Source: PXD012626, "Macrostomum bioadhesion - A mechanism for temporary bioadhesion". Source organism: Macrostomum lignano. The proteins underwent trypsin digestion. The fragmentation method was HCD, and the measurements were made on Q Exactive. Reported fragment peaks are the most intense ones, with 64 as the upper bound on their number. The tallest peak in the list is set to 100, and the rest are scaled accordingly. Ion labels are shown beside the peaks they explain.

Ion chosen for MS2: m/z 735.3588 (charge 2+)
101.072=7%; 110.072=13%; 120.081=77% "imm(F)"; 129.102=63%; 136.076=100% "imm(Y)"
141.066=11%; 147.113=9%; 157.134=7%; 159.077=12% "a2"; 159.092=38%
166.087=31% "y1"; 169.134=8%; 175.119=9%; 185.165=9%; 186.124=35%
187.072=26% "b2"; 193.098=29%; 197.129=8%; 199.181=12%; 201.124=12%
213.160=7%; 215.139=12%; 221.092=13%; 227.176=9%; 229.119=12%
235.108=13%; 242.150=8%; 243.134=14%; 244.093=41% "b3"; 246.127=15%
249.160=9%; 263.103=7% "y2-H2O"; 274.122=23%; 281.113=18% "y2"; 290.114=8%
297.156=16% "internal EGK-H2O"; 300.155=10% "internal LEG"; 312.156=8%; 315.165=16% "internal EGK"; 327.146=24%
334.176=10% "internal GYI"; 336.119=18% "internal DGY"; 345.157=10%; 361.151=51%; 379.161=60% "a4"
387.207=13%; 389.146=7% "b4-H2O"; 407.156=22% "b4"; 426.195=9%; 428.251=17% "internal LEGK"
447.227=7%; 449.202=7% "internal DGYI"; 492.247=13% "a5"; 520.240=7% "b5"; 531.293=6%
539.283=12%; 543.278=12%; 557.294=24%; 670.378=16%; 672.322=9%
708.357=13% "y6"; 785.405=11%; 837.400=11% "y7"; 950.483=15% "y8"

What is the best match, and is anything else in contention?
ADGYILEGKELDF [99%]